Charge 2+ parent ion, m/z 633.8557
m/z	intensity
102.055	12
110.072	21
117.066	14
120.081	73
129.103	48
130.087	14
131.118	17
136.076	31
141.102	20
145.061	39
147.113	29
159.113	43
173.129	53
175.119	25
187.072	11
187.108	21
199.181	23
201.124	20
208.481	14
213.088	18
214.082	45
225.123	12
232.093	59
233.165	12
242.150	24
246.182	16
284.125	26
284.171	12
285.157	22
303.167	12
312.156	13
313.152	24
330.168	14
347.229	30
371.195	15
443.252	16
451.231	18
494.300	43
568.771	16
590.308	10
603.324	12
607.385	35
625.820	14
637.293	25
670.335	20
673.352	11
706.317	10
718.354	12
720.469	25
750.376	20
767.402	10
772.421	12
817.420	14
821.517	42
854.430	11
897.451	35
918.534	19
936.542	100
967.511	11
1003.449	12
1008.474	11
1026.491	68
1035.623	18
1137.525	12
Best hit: SGSVDTLLFTVK
Estimated confidence: secure, 99%
Monoisotopic mass: 1265.6867 Da
Ions assigned:
102.055	12	?
110.072	21	?
117.066	14	a2
120.081	73	F immonium
129.103	48	y1-H2O
130.087	14	y1-NH3
131.118	17	?
136.076	31	?
141.102	20	?
145.061	39	b2
147.113	29	y1
159.113	43	internal SV-CO
173.129	53	internal TV-CO
175.119	25	?
187.072	11	?
187.108	21	internal SV
199.181	23	?
201.124	20	internal TV
208.481	14	?
213.088	18	?
214.082	45	b3-H2O
225.123	12	?
232.093	59	b3
233.165	12	?
242.150	24	?
246.182	16	y2
284.125	26	?
284.171	12	?
285.157	22	?
303.167	12	?
312.156	13	internal DTL-H2O
313.152	24	b4-H2O
330.168	14	internal DTL
347.229	30	y3
371.195	15	?
443.252	16	internal DTLL
451.231	18	?
494.300	43	y4
568.771	16	?
590.308	10	?
603.324	12	?
607.385	35	y5
625.820	14	?
637.293	25	?
670.335	20	?
673.352	11	?
706.317	10	?
718.354	12	?
720.469	25	y6
750.376	20	?
767.402	10	?
772.421	12	?
817.420	14	?
821.517	42	y7
854.430	11	?
897.451	35	?
918.534	19	y8-H2O
936.542	100	y8
967.511	11	?
1003.449	12	?
1008.474	11	?
1026.491	68	?
1035.623	18	y9
1137.525	12	?

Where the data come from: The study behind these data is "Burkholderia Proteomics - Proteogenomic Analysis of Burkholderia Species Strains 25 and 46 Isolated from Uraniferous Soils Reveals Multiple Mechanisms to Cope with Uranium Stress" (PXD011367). Species: Burkholderia sp. H5.7(2011). Experimental condition: strain: SRS-46; genome: SAMN08567954; material: cells; treatment: uranyl nitrate; dose: 1000 µM uranium; time: 1 day; medium: 4 M medium with 0.04% yeast extract. Protease: trypsin. Mass spectrometer used: Q Exactive.